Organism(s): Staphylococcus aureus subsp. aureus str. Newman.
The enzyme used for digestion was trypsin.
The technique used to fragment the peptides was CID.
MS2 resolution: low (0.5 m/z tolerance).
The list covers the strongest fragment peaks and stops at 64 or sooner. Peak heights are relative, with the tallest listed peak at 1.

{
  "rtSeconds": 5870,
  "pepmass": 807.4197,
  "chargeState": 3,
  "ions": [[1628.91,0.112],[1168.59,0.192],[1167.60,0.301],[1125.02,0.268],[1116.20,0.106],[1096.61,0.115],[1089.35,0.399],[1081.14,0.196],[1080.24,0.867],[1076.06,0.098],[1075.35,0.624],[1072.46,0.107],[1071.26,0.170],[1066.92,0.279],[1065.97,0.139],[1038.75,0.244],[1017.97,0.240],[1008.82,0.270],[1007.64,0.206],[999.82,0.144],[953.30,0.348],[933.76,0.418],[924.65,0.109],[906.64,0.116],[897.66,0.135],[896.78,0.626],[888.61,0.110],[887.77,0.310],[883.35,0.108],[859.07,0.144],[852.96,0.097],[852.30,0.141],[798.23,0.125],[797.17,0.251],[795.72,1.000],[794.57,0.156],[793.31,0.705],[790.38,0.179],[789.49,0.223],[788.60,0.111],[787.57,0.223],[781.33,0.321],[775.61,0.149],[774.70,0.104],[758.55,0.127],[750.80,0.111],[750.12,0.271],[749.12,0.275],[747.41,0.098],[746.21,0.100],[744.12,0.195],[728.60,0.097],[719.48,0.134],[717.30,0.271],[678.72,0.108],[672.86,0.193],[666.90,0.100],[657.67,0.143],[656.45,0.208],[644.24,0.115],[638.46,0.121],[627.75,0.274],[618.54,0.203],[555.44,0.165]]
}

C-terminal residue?
That is lysine (K).

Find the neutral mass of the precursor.
Neutral mass: 2419.237 Da; formula: (m/z − 1.00728) × 3.

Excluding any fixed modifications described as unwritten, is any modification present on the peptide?
None.

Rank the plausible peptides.
ATVDEIAQHSDFVTLHTPLTPK
Confidence in the match: 99%
Also possible: none in contention

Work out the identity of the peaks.
b20-H2O²⁺ (1080.24), y7 (793.31), y16²⁺ (896.78), y19²⁺ (1075.35), b17²⁺ (933.76), b20²⁺ (1089.35), y17²⁺ (953.30), b11 (1167.60), b14-H2O²⁺ (749.12), y11²⁺ (627.75), y19³⁺ (717.30), y20²⁺ (1125.02), y14²⁺ (797.17), b19²⁺ (1038.75), y18²⁺ (1017.97), y6 (656.45), y9 (1007.64), b11+i (1168.59), y5 (555.44), y6-H2O (638.46), y8 (906.64), b17-H2O²⁺ (924.65), b16²⁺ (883.35), y13²⁺ (728.60)

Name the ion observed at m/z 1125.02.
The peak at m/z 1125.02 is y20²⁺: the last 20 residues (VDEIAQHSDFVTLHTPLTPK), charge 2+.

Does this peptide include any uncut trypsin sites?
Missed sites: 0.

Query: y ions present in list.
y5, y6, y7, y8, y9, y11, y13, y14, y16, y17, y18, y19 and y20.

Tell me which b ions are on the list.
b11, b16, b17, b19 and b20.